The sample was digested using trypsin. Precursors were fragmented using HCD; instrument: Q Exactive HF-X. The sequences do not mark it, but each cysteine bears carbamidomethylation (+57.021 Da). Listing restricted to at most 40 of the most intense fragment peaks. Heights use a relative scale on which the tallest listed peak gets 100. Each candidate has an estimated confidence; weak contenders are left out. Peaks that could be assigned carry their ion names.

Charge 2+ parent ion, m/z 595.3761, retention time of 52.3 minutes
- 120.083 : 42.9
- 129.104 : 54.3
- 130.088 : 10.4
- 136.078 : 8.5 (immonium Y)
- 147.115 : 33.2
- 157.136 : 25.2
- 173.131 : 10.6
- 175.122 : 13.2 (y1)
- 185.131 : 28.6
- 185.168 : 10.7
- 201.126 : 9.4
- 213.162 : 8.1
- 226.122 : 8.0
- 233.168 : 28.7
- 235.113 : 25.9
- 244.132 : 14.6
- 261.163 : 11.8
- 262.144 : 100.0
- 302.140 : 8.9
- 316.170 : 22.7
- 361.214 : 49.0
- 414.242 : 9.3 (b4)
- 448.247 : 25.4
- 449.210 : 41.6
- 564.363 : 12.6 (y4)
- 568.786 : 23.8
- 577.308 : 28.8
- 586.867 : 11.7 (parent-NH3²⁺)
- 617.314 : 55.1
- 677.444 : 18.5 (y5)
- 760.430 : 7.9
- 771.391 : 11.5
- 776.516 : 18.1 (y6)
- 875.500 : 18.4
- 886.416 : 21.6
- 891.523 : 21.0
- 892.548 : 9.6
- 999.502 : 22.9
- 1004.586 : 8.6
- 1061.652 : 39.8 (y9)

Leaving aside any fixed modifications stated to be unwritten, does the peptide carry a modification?
No, none to report.

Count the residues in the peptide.
The peptide has 10 residues.

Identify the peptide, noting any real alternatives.
KGIDVILLYR
Posterior probability: 99%

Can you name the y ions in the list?
y1, y4, y5, y6 and y9.